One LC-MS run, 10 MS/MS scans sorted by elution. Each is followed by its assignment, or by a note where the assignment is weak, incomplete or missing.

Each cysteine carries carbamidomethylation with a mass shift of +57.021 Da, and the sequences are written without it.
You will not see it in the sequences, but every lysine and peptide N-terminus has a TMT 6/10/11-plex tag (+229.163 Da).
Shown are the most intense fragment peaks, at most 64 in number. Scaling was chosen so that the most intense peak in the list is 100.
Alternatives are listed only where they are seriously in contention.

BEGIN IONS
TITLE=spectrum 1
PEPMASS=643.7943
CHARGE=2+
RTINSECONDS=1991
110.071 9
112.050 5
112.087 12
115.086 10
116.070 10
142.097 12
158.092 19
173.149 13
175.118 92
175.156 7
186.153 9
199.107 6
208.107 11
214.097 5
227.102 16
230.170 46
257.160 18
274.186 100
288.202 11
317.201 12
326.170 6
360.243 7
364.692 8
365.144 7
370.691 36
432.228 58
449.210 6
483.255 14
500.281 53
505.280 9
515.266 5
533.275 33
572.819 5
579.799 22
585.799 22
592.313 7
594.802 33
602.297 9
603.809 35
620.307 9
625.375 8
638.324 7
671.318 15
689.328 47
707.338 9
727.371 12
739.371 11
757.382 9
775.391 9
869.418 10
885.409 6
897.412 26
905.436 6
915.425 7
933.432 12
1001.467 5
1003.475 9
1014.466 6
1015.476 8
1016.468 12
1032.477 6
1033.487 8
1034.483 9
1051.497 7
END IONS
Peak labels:
274.186 y2
175.118 y1
432.228 b2
500.281 y4
689.328 b5-H3PO4
230.170 whole tag
594.802 parent-H3PO4++
533.275 b3
158.092 y1-NH3
257.160 y2-NH3
227.102 int(PE)
483.255 y4-NH3
317.201 b1
112.087 imm R-NH3
620.307 b4
505.280 a3
602.297 b4-H2O
757.382 y7-H3PO4
592.313 a4
915.425 b7-H3PO4
199.107 int(PE-CO)
326.170 int(PEV)
515.266 b3-H2O
Candidates, best first:
#1 SDTSS[Phospho]PEVR - 95%
Theoretical neutral mass: 1285.5754 Da
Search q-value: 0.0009
Protein match: Serine/arginine repetitive matrix protein 2 (SRRM2, Q9UQ35)
Neutral mass: 1285.574 Da
Residues the ladder does not order: P6-E7

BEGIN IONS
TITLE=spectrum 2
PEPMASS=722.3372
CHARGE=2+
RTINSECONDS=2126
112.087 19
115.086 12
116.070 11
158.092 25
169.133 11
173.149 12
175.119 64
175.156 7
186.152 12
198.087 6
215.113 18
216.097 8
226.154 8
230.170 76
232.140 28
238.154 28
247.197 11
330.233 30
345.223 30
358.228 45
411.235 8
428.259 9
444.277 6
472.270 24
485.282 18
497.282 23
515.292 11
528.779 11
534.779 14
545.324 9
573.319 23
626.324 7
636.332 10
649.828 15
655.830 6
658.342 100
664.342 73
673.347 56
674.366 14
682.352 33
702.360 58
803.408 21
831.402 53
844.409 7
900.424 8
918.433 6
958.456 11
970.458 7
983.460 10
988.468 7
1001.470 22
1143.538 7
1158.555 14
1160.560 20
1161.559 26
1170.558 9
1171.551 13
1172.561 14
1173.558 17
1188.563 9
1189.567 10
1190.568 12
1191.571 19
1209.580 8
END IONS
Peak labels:
230.170 whole tag
175.119 y1
702.360 b4
673.347 parent-H3PO4++
831.402 b5
358.228 b1
345.223 y3
330.233 a1
232.140 y2
158.092 y1-NH3
472.270 b2
573.319 b3
1001.470 b7-H3PO4
803.408 a5
112.087 imm R-NH3
215.113 y2-NH3
674.366 a4
515.292 y5-H3PO4
545.324 a3
428.259 y4-H3PO4
900.424 b6-H2O
216.097 int(NT)
988.468 y9-H3PO4
198.087 int(NT-H2O)
918.433 b6
444.277 a2
Candidates, best first:
#1 QNTEEST[Phospho]IGR - 98%
Theoretical neutral mass: 1442.6605 Da
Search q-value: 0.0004
Protein match: Zinc transporter ZIP10 (SLC39A10, Q9ULF5)
Neutral mass: 1442.660 Da
Residues the ladder does not order: none

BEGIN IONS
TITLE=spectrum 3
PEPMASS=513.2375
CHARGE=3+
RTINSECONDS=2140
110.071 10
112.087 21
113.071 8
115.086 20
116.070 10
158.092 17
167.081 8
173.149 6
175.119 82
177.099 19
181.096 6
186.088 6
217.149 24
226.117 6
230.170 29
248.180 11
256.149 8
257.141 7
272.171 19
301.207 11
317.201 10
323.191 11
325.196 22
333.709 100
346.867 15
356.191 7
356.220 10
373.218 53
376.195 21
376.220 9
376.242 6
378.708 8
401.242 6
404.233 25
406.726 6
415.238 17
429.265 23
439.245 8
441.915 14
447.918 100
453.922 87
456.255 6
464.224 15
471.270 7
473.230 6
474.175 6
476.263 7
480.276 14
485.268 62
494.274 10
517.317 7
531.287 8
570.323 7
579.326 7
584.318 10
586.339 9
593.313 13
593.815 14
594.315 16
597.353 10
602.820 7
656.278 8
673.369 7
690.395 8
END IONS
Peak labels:
175.119 y1
373.218 y3
230.170 whole tag
404.233 b2
112.087 imm R-NH3
158.092 y1-NH3
415.238 b6-H3PO4++
464.224 b6++
317.201 b1
586.339 b4-H3PO4
378.708 y7-H3PO4++
517.317 b3
356.191 y3-NH3
257.141 y5-H3PO4++
673.369 b5-H3PO4
376.242 a2
456.255 y4-H3PO4
Candidates, best first:
#1 SSLS[Phospho]SRGT[Phospho]PTR - 75%
#2 SSLSS[Phospho]RGT[Phospho]PTR - 15%
#3 SSLS[Phospho]S[Phospho]RGTPTR - 5%
Protein match: Nuclear pore complex protein Nup133 (NUP133, Q8WUM0)
Neutral mass: 1536.691 Da

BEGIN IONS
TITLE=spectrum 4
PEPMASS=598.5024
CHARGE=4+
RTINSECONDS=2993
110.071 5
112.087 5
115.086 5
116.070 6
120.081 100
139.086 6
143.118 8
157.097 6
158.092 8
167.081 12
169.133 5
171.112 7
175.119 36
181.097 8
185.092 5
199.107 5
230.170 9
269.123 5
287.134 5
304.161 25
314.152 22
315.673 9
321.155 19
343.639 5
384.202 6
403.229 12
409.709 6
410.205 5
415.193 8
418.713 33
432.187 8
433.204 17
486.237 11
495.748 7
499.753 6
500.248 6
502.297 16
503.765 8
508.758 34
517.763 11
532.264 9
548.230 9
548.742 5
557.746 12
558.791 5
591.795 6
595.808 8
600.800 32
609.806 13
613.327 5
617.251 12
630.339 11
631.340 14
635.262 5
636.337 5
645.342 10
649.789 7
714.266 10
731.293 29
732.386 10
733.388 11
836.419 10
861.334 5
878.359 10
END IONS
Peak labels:
120.081 imm F
175.119 y1
418.713 b5-H3PO4++
731.293 y6-H3PO4
304.161 y2
433.204 y3
609.806 b9-H3PO4++
617.251 y5-H3PO4
557.746 b7-H2O++
167.081 int(PS-H2O)
630.339 b3
517.763 b7-H3PO4++
878.359 y7-H3PO4
836.419 b5-H3PO4
230.170 whole tag
315.673 b3++
548.230 y4
181.097 int(PT-H2O)
415.193 y3-H2O
158.092 y1-NH3
649.789 b9-H2O++
171.112 int(PT-CO)
157.097 int(PS-CO)
384.202 b4++
199.107 int(PT)
287.134 y2-NH3
112.087 imm R-NH3
185.092 int(PS)
110.071 imm H
Candidates, best first:
#1 ERDHS[Phospho]PTPSVFNS[Phospho]DEER - 90%
Theoretical neutral mass: 2389.9780 Da
Protein match: Pre-mRNA 3'-end-processing factor FIP1 (FIP1L1, Q6UN15)
Neutral mass: 2389.980 Da
Residues the ladder does not order: E1-D3, S5-S13

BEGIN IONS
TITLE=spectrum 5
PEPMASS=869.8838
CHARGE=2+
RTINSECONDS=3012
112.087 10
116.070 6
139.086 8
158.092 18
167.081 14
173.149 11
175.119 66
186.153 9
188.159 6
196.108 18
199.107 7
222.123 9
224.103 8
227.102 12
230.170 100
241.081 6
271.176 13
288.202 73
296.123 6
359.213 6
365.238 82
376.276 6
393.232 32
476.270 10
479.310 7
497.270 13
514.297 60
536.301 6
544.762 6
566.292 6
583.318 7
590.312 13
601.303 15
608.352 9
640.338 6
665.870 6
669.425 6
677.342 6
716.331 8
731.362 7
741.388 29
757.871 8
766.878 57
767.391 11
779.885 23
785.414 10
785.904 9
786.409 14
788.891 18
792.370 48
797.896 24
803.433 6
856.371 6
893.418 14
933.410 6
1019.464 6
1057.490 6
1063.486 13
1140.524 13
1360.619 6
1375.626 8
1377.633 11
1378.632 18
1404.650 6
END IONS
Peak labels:
230.170 whole tag
365.238 a1
288.202 y2
175.119 y1
514.297 y4
792.370 b5-CH4SO
393.232 b1
158.092 y1-NH3
893.418 b6-CH4SO
590.312 b3-CH4SO
271.176 y2-NH3
497.270 y4-NH3
112.087 imm R-NH3
476.270 b2-CH4SO
785.414 y7-H3PO4
583.318 y5-H3PO4
677.342 b4-CH4SO
856.371 b5
Candidates, best first:
#1 YM[Oxidation]NSDTTS[Phospho]PELR - 85%
#2 YM[Oxidation]NSDT[Phospho]TSPELR - 5%
Theoretical neutral mass: 1737.7484 Da
Protein match: Paired amphipathic helix protein Sin3a (SIN3A, Q96ST3)
Neutral mass: 1737.753 Da
Residues the ladder does not order: M2-D5, T6-S8, P9-E10

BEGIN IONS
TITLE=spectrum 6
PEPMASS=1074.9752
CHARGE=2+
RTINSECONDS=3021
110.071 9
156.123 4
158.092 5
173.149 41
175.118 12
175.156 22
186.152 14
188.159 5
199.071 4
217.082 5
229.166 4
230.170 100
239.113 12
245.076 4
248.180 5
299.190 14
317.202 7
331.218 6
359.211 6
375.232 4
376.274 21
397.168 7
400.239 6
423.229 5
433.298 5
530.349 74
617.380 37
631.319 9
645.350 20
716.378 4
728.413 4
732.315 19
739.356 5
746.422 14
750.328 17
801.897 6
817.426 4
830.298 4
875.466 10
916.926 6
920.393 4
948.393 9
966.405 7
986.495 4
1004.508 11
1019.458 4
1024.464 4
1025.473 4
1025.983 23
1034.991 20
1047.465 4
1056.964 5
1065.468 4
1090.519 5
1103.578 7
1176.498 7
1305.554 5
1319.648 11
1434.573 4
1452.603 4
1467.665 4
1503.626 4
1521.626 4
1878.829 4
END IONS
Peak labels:
230.170 whole tag
530.349 y3
617.380 y4
1025.983 parent-H3PO4++
376.274 y1
732.315 b5-H3PO4
746.422 y5
1319.648 y10
1004.508 y7
875.466 y6
948.393 b7-H3PO4
1103.578 y8
397.168 b1
1176.498 b9-H3PO4
400.239 b2-H3PO4
1305.554 b10-H3PO4
433.298 y2
217.082 int(SE)
1434.573 b11-H3PO4
830.298 b5
728.413 y5-H2O
1047.465 b8-H3PO4
199.071 int(SE-H2O)
986.495 y7-H2O
1521.626 b12-H3PO4
Candidates, best first:
#1 S[Phospho]TCGDSEVEEESPGK - 85%
#2 ST[Phospho]CGDSEVEEESPGK - 10%
Theoretical neutral mass: 2147.9336 Da
Protein match: Bromodomain-containing protein 1 (BRD1, O95696)
Neutral mass: 2147.936 Da
Residues the ladder does not order: T2-D5, S6-E7

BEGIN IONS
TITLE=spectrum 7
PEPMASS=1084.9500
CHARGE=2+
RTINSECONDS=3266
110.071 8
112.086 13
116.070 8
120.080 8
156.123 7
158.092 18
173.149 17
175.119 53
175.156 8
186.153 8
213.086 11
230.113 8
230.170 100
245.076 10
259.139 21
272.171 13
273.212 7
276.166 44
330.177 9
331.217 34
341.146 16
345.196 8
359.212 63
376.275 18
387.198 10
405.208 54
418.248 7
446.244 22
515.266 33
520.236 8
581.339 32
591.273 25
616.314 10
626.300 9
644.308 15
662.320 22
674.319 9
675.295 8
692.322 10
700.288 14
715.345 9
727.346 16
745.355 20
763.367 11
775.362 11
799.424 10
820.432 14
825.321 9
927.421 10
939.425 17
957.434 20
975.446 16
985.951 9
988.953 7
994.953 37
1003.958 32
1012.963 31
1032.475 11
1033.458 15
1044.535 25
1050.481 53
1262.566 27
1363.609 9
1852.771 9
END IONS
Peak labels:
230.170 whole tag
359.212 b1
405.208 y3
175.119 y1
276.166 y2
331.217 a1
515.266 b3-H2O
591.273 y5
446.244 b2
662.320 b4
259.139 y2-NH3
957.434 b7-H2O
745.355 b5-H2O
158.092 y1-NH3
975.446 b7
341.146 int(PDQ)
644.308 b4-H2O
112.086 imm R-NH3
763.367 b5
213.086 int(PD)
245.076 int(DE)
387.198 y3-H2O
120.080 imm F
520.236 y4
418.248 a2
Candidates, best first:
#1 ESSETPDQFM[Oxidation]T[Phospho]ADETR - 85%
#2 ESSET[Phospho]PDQFM[Oxidation]TADETR - 15%
Theoretical neutral mass: 2167.8820 Da
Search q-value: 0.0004
Protein match: CD44 antigen (CD44, P16070)
Neutral mass: 2167.885 Da
Residues the ladder does not order: S3-E4, P6-D7, Q8-T11

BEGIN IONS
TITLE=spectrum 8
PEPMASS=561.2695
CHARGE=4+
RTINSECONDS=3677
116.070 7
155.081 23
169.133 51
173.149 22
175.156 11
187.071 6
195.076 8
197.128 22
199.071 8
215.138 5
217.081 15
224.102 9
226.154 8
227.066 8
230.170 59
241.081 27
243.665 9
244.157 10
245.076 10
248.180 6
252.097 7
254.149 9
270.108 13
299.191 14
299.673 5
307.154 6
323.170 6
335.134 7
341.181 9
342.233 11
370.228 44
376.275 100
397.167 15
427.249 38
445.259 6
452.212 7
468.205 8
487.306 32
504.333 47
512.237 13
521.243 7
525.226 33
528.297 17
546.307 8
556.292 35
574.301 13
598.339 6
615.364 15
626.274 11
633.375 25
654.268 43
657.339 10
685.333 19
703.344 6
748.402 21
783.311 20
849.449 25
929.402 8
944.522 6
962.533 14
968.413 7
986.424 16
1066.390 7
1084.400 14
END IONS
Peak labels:
376.275 y1
230.170 whole tag
169.133 int(PV-CO)
504.333 y2
370.228 b2-H3PO4
654.268 b4
427.249 b3-H3PO4
556.292 b4-H3PO4
525.226 b3
487.306 y2-NH3
849.449 y5
633.375 y3
155.081 int(GP)
197.128 int(PV)
748.402 y4
783.311 b5
685.333 b5-H3PO4
986.424 b8-H3PO4
397.167 b1
217.081 int(TD)
615.364 y3-H2O
1084.400 b8
962.533 y6
270.108 int(DGP)
626.274 a4
245.076 int(ED)
244.157 y2-NH3++
657.339 y10-NH3++
254.149 int(GPV)
929.402 b7-H3PO4
468.205 b2
227.066 int(ED-H2O)
199.071 int(TD-H2O)
1066.390 b8-H2O
187.071 int(GE)
944.522 y6-H2O
215.138 int(LT)
Candidates, best first:
#1 S[Phospho]AGEEEDGPVLTDEQK - 99%
Theoretical neutral mass: 2241.0455 Da
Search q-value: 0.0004
Protein match: ADP-ribosylation factor-like protein 6-interacting protein 4 (ARL6IP4, Q66PJ3)
Neutral mass: 2241.049 Da
Residues the ladder does not order: E6-G8, P9-V10

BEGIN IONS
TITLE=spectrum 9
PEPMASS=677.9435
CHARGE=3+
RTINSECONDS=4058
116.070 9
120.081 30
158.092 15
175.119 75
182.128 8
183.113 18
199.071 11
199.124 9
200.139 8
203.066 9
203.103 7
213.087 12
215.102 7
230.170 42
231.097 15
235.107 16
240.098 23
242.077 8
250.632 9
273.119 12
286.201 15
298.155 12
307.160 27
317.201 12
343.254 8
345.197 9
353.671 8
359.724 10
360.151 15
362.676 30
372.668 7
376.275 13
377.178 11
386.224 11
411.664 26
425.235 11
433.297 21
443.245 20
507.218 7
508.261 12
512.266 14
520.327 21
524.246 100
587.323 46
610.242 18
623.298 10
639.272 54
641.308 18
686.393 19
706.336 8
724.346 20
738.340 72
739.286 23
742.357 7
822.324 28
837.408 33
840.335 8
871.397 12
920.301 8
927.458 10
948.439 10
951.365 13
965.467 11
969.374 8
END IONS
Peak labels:
524.246 y4
175.119 y1
738.340 y6
639.272 y5
230.170 whole tag
837.408 y7
120.081 imm F
739.286 b5-H3PO4
443.245 b3-H3PO4
610.242 b4-H3PO4
235.107 int(FS)
360.151 y3-NH3
231.097 int(ET)
158.092 y1-NH3
213.087 int(ET-H2O)
317.201 b1
273.119 y2-NH3
377.178 y3
965.467 y8
386.224 b2-H3PO4
948.439 y8-NH3
203.066 int(SD)
840.335 b6-H3PO4
920.301 b6-H2O
969.374 b7-H3PO4
203.103 int(ET-CO)
507.218 y4-NH3
215.102 int(VD)
Candidates, best first:
#1 SS[Phospho]GS[Phospho]ETEQVVDFSDR - 95%
Theoretical neutral mass: 2030.8074 Da
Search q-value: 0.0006
Protein match: Histone acetyltransferase KAT7 (KAT7, O95251)
Neutral mass: 2030.809 Da
Residues the ladder does not order: S2-E7, S13-D14

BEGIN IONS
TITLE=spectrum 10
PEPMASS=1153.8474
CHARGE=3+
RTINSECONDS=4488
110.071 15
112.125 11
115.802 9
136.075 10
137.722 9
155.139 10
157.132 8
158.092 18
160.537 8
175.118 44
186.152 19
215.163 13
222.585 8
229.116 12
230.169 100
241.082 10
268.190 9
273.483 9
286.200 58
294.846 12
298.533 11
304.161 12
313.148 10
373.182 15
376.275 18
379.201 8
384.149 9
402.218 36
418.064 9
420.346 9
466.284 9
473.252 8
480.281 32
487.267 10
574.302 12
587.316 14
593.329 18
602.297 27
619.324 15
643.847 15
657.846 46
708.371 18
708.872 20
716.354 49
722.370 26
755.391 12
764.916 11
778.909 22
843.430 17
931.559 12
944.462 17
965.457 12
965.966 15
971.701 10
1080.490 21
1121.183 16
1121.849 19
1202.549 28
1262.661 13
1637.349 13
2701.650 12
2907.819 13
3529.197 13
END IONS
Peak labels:
230.169 whole tag
716.354 y6-H3PO4
657.846 b8++
175.118 y1
402.218 b2
480.281 b5++
1202.549 y10-H3PO4
602.297 b4
722.370 b9++
778.909 b10++
1080.490 b15++
158.092 y1-NH3
593.329 b7++
843.430 b11++
944.462 y8-H3PO4
1121.183 parent-H3PO4+++
965.966 b13++ isotope
373.182 y3-H3PO4
587.316 y5-H3PO4
574.302 a4
229.116 int(LD)
304.161 y2
965.457 b13++
473.252 b3
Candidates, best first:
#1 GDAEKPEEELEEDDDEELDETLS[Phospho]ER - 95%
#2 GDAEKPEEELEEDDDEELDET[Phospho]LSER - 5%
Theoretical neutral mass: 3458.5027 Da
Protein match: Mitochondrial import receptor subunit TOM22 homolog (TOMM22, Q9NS69)
Neutral mass: 3458.520 Da
Residues the ladder does not order: G1-D2, P6-E7, E12-D13, E16-S23

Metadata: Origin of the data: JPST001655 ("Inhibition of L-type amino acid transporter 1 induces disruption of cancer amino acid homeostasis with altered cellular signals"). Organism(s): Homo sapiens. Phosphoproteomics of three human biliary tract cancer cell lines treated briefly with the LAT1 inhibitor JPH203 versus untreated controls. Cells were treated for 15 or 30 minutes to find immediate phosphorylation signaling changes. Tryptic phosphopeptides enriched by Fe(III)-IMAC, TMT 10-plex labeled, mixed, high pH C18 fractionated; nano LC-MS/MS on Q Exactive, MS2-based TMT quantitation. Sample details: material: biliary tract cancer cells; strain: KKU-100; time: 15 min; extract: Fe(III)-IMAC phosphopeptide enrichment. Digest: trypsin. The instrument used was Q Exactive.